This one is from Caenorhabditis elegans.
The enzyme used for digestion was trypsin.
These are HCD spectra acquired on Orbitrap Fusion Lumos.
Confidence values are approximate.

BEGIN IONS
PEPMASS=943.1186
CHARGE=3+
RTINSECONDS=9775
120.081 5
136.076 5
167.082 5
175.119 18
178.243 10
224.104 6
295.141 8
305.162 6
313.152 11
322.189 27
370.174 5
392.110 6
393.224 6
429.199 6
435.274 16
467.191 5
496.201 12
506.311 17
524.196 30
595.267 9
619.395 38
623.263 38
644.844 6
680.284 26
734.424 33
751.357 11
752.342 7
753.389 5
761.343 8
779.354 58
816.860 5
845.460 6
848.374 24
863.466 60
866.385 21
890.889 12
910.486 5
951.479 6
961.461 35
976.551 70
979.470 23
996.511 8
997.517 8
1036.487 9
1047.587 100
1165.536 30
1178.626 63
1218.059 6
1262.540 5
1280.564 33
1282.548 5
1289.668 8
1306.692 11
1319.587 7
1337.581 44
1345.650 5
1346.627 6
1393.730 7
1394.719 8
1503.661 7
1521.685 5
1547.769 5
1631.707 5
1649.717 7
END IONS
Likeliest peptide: C[+39.9949]VGSHVGVSIGEDGPSQMALEDLAIFR
Reliability: 0.70
Not ruled out: something else, 0.30
Fragment ions:
175.119 y1
322.189 y2
435.274 y3
506.311 y4
619.395 y5
734.424 y6
863.466 y7
976.551 y8
1047.587 y9
1178.626 y10
1306.692 y11
1393.730 y12
524.196 b5
623.263 b6
680.284 b7
779.354 b8
866.385 b9
979.470 b10
1036.487 b11
1165.536 b12
1280.564 b13
1337.581 b14
761.343 b16^2+
1649.717 b17
890.889 b18^2+
305.162 y2-NH3
845.460 y7-H2O
1289.668 y11-NH3
644.844 y11-H2O^2+
848.374 b9-H2O
961.461 b10-H2O
1503.661 b16-H2O
1631.707 b17-H2O
816.860 b17-NH3^2+
496.201 a5
595.267 a6
751.357 a8
951.479 a10
295.141 int(PSQ-H2O)
313.152 int(PSQ)
370.174 int(GPSQ)
393.224 int(HVGV)
429.199 int(ALED)
120.081 imm F